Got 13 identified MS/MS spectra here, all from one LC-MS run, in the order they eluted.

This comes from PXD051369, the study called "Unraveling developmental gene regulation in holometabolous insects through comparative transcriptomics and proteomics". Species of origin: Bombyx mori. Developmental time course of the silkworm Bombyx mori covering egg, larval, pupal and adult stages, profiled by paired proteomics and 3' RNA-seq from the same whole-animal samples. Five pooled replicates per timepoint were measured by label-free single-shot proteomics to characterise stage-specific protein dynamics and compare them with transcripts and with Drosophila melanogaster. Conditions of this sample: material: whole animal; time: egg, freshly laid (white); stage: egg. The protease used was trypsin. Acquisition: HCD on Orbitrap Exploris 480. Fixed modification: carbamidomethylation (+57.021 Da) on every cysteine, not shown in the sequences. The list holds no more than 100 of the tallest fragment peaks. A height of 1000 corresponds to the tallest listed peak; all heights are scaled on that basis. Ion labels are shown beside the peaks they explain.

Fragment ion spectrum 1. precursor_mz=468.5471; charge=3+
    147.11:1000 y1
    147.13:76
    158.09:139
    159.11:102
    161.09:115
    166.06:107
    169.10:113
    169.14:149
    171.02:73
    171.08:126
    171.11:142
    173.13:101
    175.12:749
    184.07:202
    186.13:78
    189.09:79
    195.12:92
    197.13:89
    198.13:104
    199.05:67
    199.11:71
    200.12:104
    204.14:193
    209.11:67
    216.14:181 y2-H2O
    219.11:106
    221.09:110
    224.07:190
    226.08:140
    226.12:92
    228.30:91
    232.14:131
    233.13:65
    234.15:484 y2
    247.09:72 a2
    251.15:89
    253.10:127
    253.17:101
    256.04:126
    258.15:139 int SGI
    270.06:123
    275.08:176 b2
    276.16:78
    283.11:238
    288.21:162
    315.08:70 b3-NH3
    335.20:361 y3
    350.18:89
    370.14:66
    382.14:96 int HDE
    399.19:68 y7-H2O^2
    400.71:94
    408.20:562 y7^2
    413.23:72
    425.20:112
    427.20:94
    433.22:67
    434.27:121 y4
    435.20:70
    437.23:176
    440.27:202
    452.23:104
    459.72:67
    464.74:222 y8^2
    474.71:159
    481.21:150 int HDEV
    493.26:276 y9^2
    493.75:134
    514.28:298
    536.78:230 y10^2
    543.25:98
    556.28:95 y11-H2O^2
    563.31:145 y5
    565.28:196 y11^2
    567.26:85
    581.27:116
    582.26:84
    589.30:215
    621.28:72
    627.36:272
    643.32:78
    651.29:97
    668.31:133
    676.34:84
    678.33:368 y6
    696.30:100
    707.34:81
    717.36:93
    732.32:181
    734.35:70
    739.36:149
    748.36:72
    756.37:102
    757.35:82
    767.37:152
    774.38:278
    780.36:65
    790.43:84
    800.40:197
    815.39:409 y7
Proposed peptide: NCGSGIHDEVTSK (99%)
Modifications: only the fixed ones
Elemental formula: C55H90N18O23S
Matched intensity: 35%
Backbone bonds with an ion: 11 of 12

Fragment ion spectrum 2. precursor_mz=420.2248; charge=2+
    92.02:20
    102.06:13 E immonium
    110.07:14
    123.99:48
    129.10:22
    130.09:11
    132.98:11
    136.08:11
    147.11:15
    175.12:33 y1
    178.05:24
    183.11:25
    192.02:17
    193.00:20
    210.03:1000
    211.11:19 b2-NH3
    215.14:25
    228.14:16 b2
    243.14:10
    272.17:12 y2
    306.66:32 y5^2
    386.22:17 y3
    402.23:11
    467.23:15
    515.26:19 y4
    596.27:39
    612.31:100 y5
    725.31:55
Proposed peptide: LNPENPR (90%)
Modifications: none
Elemental formula: C35H58N12O12
Matched intensity: 16%
Backbone bonds with an ion: 5 of 6

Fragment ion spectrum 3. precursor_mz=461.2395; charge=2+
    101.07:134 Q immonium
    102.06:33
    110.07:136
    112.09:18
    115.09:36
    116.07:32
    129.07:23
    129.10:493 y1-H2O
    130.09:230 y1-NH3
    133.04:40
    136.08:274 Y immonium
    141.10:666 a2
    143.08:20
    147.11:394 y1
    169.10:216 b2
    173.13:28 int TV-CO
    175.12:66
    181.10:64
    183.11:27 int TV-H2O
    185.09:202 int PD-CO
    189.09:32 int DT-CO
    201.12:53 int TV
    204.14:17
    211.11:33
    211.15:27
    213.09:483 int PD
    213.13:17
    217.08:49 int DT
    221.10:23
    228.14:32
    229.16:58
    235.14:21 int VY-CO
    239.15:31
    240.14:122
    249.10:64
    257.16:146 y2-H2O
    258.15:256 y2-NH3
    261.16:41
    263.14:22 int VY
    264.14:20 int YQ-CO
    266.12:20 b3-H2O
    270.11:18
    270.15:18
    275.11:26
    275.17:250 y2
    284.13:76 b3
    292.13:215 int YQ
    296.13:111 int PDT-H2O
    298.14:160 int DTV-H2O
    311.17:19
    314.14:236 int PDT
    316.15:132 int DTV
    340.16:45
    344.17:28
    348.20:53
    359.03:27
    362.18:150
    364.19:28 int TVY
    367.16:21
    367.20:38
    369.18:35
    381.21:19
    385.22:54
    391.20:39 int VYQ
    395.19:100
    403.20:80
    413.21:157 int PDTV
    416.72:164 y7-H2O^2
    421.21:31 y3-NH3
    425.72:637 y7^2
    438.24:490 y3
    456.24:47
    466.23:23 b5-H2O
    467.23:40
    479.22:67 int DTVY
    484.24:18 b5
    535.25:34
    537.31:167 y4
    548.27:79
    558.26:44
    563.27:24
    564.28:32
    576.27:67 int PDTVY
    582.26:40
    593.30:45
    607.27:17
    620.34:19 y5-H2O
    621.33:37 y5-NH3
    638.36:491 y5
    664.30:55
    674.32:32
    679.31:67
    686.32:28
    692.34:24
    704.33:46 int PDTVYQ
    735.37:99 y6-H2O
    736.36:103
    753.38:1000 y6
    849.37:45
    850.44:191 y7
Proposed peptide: APDTVYQK (99%)
Modifications: none
Elemental formula: C41H64N10O14
Matched intensity: 78%
Backbone bonds with an ion: 7 of 7

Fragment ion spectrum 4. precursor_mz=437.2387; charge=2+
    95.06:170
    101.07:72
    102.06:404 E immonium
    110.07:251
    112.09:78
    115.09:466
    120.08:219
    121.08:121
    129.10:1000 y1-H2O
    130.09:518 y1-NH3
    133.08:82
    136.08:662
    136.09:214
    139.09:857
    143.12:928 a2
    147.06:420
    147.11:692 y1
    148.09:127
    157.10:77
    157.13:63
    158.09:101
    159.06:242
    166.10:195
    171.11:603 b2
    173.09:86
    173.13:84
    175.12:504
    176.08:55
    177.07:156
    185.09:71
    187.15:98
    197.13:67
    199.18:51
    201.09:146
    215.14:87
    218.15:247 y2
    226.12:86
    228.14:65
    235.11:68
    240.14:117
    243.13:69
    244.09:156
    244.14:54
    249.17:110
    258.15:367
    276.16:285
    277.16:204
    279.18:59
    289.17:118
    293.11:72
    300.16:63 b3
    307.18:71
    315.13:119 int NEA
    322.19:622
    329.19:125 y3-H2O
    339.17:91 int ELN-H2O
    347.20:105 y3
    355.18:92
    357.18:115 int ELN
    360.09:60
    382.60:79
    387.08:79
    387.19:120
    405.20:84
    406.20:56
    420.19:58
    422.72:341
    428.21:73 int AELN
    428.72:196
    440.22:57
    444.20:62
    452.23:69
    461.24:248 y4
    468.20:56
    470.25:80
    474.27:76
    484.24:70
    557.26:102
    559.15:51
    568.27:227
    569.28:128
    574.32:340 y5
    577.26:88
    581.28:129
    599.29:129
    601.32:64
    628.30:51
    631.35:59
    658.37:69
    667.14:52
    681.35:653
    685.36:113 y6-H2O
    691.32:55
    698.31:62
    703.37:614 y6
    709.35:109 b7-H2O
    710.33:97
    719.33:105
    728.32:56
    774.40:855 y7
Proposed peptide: VAELNEAK (99%)
Modifications: none
Elemental formula: C37H64N10O14
Matched intensity: 38%
Backbone bonds with an ion: 7 of 7

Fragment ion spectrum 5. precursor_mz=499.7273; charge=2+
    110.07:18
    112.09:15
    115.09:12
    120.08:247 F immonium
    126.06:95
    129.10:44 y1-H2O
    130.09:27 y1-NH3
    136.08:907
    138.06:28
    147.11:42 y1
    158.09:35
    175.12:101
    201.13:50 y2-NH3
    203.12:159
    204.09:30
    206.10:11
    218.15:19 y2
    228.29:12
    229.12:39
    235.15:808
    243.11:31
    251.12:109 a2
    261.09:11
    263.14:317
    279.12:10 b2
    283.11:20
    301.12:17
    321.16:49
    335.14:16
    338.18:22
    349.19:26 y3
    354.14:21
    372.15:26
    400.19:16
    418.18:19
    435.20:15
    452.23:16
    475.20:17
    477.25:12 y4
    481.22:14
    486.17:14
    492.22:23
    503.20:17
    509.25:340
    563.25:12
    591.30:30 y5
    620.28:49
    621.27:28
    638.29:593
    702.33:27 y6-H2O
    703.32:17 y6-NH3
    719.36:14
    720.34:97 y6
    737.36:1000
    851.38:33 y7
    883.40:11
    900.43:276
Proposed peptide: FMENQMAK (90%)
Modifications: none
Elemental formula: C42H67N11O13S2
Matched intensity: 13%
Backbone bonds with an ion: 7 of 7
Another precursor seems to contribute: VYVEGNYR, 2+, precursor 500.25. Ions: 175.12 y1 | 263.14 b2 | 338.18 y2 | 452.23 y3 | 509.25 y4 | 638.29 y5 | 737.36 y6 | 900.43 y7

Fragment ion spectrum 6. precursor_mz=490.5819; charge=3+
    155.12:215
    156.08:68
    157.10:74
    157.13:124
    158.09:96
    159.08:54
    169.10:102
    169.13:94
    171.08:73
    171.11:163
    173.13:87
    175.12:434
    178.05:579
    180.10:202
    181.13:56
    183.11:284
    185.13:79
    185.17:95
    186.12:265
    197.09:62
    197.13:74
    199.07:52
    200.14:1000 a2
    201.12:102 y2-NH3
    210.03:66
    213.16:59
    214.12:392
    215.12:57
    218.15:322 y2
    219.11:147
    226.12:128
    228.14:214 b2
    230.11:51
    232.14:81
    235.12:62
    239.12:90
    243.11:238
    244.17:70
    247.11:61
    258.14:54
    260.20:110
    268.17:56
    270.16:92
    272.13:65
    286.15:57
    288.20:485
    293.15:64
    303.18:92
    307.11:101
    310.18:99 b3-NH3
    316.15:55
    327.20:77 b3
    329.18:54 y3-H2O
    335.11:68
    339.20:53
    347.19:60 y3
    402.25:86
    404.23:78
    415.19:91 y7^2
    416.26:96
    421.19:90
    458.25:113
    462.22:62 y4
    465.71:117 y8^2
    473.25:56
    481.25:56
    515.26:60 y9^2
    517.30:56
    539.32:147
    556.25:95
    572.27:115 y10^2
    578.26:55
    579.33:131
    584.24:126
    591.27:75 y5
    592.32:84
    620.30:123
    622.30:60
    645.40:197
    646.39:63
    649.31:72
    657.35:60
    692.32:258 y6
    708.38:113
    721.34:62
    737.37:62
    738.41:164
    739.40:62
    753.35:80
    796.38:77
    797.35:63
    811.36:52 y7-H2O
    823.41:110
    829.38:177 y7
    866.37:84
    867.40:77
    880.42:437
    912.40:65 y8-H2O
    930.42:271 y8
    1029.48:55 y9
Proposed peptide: NLVNVTHTEDEAK (99%)
Modifications: none
Elemental formula: C61H100N18O24
Matched intensity: 26%
Backbone bonds with an ion: 10 of 12
Another precursor seems to contribute: VGDEYLQR, 2+, precursor 490.25. Ions: 157.10 b2 | 175.12 y1 | 272.13 b3 | 303.18 y2 | 416.26 y3 | 579.33 y4 | 880.42 y7

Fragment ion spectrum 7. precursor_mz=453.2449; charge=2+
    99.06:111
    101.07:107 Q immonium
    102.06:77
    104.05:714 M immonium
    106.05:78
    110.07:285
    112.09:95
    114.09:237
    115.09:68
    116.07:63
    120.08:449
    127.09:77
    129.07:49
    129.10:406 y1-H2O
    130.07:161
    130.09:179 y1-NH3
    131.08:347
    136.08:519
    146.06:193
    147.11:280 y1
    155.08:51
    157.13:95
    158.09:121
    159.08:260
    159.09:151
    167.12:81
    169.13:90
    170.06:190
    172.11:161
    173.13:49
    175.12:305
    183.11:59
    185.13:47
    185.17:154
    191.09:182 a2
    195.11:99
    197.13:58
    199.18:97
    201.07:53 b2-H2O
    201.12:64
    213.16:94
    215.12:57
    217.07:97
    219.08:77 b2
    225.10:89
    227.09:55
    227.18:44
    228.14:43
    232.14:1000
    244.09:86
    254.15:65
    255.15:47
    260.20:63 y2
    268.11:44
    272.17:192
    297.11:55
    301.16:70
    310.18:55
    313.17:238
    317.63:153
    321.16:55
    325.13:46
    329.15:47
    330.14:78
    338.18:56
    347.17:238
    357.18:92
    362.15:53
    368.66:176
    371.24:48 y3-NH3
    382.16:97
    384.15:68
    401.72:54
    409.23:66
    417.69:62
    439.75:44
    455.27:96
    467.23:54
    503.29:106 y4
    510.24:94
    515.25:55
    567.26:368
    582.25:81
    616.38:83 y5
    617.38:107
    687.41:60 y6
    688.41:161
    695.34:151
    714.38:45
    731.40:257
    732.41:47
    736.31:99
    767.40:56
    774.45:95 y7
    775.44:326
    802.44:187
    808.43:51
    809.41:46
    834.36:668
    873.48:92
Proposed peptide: MSALDQLK (90%)
Modifications: none
Elemental formula: C38H68N10O13S
Matched intensity: 17%
Backbone bonds with an ion: 6 of 7

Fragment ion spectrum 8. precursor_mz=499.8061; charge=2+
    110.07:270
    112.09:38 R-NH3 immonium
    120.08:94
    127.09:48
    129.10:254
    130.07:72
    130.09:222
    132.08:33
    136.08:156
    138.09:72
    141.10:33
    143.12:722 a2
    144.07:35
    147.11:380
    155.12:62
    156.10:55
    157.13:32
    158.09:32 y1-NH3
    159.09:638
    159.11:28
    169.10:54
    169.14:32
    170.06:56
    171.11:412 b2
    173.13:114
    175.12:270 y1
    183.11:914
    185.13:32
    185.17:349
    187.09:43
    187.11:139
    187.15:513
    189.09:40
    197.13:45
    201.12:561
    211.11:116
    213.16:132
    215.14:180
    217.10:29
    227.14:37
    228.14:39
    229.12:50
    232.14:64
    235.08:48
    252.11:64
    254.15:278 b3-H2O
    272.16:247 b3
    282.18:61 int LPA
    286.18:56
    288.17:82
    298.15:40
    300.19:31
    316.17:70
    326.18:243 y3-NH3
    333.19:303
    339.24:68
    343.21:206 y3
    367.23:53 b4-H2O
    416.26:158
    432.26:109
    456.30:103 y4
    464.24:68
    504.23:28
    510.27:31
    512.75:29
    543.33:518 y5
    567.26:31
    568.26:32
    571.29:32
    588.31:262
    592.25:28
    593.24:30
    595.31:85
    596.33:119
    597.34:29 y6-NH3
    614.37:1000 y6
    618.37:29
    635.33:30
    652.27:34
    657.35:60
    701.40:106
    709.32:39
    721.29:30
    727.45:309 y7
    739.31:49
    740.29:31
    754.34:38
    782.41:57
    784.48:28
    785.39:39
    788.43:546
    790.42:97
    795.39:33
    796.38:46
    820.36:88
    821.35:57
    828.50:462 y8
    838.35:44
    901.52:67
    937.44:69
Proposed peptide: AVTLASLPAR (99%)
Modifications: none
Elemental formula: C44H79N13O13
Matched intensity: 35%
Backbone bonds with an ion: 7 of 9

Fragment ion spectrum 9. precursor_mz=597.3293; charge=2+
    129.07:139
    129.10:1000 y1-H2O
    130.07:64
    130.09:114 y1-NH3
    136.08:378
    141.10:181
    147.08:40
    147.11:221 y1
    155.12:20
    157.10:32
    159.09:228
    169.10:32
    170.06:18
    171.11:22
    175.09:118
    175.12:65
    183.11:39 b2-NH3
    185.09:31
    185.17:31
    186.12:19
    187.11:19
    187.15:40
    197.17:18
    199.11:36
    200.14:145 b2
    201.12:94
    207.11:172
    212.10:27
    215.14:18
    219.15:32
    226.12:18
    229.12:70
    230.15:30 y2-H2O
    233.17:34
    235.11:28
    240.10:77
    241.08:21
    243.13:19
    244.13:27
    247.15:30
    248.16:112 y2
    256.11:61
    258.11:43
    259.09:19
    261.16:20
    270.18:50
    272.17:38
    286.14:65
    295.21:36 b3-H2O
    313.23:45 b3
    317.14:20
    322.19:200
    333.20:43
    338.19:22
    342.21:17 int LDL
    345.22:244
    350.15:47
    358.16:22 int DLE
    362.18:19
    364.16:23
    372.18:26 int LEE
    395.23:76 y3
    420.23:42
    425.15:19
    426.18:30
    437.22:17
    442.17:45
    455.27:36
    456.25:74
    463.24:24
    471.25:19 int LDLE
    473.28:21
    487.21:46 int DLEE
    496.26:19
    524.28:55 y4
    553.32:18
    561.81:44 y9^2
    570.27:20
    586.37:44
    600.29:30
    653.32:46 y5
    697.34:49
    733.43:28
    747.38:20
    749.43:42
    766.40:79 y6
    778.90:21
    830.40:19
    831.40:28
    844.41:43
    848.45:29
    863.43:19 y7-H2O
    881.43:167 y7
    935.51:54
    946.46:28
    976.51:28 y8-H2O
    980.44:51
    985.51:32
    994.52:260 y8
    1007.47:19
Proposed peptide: AKLDLEEFTK (99%)
Modifications: none
Elemental formula: C54H88N12O18
Matched intensity: 40%
Backbone bonds with an ion: 9 of 9

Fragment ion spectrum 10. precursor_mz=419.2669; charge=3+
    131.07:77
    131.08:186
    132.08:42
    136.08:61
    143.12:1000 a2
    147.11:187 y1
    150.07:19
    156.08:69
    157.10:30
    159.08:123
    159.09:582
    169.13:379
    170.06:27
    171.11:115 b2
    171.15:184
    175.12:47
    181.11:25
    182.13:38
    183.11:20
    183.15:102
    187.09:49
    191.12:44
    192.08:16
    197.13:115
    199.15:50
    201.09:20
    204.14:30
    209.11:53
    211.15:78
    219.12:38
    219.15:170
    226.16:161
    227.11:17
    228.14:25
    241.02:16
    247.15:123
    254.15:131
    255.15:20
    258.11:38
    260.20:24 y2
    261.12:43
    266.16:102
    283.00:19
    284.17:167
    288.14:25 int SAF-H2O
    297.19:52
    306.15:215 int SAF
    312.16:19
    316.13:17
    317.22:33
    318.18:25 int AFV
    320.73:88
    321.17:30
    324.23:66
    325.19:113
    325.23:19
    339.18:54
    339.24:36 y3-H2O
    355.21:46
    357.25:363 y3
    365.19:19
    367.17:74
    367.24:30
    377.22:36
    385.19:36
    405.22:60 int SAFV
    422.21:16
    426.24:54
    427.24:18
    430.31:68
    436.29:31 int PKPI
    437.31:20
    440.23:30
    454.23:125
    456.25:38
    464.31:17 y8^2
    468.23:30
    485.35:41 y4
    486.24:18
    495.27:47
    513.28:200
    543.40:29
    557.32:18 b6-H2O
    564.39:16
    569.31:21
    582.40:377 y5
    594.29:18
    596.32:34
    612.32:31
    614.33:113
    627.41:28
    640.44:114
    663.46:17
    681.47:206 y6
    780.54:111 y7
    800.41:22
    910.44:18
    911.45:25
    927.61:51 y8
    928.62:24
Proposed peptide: GISAFVVPKPIK (99%)
Modifications: none
Elemental formula: C61H102N14O14
Matched intensity: 35%
Backbone bonds with an ion: 9 of 11

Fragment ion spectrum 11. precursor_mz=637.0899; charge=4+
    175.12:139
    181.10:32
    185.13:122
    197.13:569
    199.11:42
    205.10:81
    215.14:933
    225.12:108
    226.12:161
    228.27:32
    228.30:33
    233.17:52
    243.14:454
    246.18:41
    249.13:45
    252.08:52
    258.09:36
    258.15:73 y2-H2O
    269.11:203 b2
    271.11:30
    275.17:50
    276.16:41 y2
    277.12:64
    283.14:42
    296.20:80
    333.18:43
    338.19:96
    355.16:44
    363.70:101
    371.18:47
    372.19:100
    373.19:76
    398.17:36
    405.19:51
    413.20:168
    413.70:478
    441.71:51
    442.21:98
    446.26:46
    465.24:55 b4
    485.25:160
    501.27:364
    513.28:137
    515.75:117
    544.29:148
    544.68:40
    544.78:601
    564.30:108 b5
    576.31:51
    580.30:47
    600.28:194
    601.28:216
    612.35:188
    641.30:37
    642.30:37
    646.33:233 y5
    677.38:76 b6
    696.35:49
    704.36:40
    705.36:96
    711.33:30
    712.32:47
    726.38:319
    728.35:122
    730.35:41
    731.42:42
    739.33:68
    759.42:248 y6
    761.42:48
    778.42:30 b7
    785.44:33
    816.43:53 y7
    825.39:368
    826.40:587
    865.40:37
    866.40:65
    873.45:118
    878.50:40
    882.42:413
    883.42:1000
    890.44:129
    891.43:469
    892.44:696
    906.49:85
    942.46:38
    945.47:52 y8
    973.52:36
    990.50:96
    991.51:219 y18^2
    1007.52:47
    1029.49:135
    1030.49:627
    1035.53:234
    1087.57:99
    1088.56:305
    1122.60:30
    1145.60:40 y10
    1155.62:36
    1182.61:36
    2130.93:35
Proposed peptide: MHPVVLTPTISSHSIEGIPCIEK (90%)
Modifications: only the fixed ones
Elemental formula: C112H185N29O34S2
Matched intensity: 9%
Backbone bonds with an ion: 11 of 22
Another precursor seems to contribute: ELFGPQDFYR, 2+, precursor 636.31. Ions: 175.12 y1 | 243.14 b2 | 338.19 y2 | 485.25 y3 | 600.28 y4 | 728.35 y5 | 825.39 y6 | 882.42 y7

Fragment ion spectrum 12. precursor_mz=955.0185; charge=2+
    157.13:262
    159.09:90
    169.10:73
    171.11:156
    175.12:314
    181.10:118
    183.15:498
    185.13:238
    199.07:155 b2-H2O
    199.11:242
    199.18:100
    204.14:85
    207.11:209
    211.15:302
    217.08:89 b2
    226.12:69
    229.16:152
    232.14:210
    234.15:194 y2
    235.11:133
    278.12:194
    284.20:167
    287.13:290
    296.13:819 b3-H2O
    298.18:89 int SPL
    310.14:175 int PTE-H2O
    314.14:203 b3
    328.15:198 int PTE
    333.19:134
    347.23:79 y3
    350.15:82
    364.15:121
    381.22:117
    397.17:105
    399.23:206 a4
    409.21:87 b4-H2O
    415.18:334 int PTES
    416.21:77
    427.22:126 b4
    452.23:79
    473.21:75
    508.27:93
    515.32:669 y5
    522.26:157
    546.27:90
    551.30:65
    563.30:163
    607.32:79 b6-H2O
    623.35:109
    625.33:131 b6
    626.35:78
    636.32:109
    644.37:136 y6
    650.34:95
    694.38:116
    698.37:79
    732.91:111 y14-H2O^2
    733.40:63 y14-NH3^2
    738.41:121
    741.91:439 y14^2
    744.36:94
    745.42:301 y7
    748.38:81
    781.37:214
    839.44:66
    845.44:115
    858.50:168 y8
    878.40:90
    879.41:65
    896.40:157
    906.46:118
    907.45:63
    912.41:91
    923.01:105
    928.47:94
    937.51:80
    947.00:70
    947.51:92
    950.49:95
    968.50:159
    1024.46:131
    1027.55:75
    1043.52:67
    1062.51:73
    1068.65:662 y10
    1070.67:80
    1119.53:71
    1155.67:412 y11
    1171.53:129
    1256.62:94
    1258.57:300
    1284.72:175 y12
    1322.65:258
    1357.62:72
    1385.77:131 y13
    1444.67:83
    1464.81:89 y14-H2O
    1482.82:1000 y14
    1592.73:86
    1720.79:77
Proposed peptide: ESPLPTESPLLTEPALSK (99%)
Modifications: none
Elemental formula: C85H141N19O30
Matched intensity: 44%
Backbone bonds with an ion: 13 of 17

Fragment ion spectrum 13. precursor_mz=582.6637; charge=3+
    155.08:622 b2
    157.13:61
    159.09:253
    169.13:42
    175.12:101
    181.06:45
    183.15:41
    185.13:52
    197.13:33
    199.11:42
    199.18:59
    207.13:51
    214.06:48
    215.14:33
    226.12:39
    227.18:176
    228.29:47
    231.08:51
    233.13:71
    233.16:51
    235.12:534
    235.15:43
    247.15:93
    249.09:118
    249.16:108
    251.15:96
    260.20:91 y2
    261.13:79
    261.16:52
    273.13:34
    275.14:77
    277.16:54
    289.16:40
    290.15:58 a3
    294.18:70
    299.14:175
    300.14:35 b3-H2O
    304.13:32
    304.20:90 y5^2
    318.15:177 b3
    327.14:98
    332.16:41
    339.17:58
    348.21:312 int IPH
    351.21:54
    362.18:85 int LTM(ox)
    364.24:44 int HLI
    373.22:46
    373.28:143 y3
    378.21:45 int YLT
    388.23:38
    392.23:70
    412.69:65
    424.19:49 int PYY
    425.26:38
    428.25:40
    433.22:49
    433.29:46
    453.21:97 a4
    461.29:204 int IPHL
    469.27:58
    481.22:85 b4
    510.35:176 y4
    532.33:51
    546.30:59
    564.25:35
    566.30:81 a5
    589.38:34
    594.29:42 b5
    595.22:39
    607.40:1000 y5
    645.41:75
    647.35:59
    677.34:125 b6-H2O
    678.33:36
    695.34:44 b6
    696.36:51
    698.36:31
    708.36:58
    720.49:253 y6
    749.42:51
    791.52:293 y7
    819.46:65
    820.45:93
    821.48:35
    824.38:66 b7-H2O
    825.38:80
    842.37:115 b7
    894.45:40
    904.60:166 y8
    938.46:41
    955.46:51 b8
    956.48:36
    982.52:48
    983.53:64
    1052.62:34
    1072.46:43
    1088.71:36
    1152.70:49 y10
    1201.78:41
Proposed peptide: GPYYLTM(ox)LAIPHLIK (99%)
Modifications: oxidation on M7
Elemental formula: C84H132N18O20S
Matched intensity: 49%
Backbone bonds with an ion: 12 of 14